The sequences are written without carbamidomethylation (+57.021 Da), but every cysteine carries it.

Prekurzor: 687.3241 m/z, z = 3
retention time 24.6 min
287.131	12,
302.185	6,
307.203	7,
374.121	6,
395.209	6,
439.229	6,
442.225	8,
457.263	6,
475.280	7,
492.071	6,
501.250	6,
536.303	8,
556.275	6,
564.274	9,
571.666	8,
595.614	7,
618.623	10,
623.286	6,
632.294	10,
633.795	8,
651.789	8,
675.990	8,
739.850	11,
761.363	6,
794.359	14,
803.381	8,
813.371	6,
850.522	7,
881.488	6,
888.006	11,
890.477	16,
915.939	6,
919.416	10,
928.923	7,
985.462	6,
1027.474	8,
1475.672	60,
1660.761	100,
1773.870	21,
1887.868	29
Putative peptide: TANLGQPDEEDYDAIPRR
ID confidence: 85%
Alternatives: none in contention
Elemental formula: C86H134N26O33
Calculated mass: 2058.9607 Da
Error: -4.9 ppm
Explained intensity: 52%
Bond coverage: 6 of 17
Organism: Escherichia coli
Cleavage: one end was not made by the enzyme
Residues whose order the peaks leave open: T1-A2, G5-Q6, P7-D8, E9-D11, Y12-R18
Assigned peaks:
287.131	12 b3,
302.185	6 ?,
307.203	7 ?,
374.121	6 ?,
395.209	6 ?,
439.229	6 b5-H2O,
442.225	8 ?,
457.263	6 ?,
475.280	7 ?,
492.071	6 ?,
501.250	6 ?,
536.303	8 ?,
556.275	6 ?,
564.274	9 ?,
571.666	8 ?,
595.614	7 ?,
618.623	10 ?,
623.286	6 y10-H2O²⁺,
632.294	10 y10²⁺,
633.795	8 ?,
651.789	8 ?,
675.990	8 ?,
739.850	11 ?,
761.363	6 ?,
794.359	14 ?,
803.381	8 ?,
813.371	6 ?,
850.522	7 ?,
881.488	6 ?,
888.006	11 ?,
890.477	16 y7,
915.939	6 ?,
919.416	10 ?,
928.923	7 ?,
985.462	6 ?,
1027.474	8 ?,
1475.672	60 y12,
1660.761	100 y14,
1773.870	21 y15,
1887.868	29 y16

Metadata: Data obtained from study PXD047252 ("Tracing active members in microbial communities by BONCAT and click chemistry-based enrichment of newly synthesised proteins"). Organisms in this study: Saccharomyces cerevisiae and Escherichia coli str. K-12 substr. W3110. The sample: extract: newly synthesised protein eluate (amino acid-blocked streptavidin beads). Protein cleavage by trypsin. For these measurements the instrument was Bruker Daltonics timsTOF series.